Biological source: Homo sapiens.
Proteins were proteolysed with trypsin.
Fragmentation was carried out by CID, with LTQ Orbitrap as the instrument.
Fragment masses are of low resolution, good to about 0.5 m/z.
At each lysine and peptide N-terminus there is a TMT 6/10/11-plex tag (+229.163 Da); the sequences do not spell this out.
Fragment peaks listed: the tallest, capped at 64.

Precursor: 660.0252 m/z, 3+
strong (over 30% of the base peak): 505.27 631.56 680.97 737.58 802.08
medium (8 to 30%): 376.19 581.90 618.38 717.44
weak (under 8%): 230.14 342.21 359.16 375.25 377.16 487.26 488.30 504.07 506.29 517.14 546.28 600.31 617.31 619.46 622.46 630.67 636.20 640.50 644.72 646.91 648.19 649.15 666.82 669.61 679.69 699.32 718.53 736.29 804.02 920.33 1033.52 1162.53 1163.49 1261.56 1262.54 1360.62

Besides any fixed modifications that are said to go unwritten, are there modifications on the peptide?
The answer is no.

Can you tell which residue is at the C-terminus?
Lysine (K)

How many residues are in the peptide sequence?
Residue count: 13.

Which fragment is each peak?
680.97 b10++, 737.58 b11++, 631.56 b9++, 505.27 y2+, 802.08 b12++, 376.19 y1+, 618.38 y3+, 581.90 b8++, 717.44 y4+, 506.29 y2+ iso1, 1162.53 b8+, 619.46 y3+ iso1, 1261.56 b9+, 377.16 y1+ iso1, 487.26 y2-H2O+, 600.31 y3-H2O+, 517.14 b7++, 718.53 y4+ iso1, 1262.54 b9+ iso1, 920.33 b6+, 1163.49 b8+ iso1, 1360.62 b10+

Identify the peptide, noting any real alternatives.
{"EETDTDLEVVLEK": 0.99}

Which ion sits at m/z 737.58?
The peak at m/z 737.58 belongs to b11++, i.e. the first 11 residues (EETDTDLEVVL), charge 2+.

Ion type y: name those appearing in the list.
y1, y2, y3 and y4.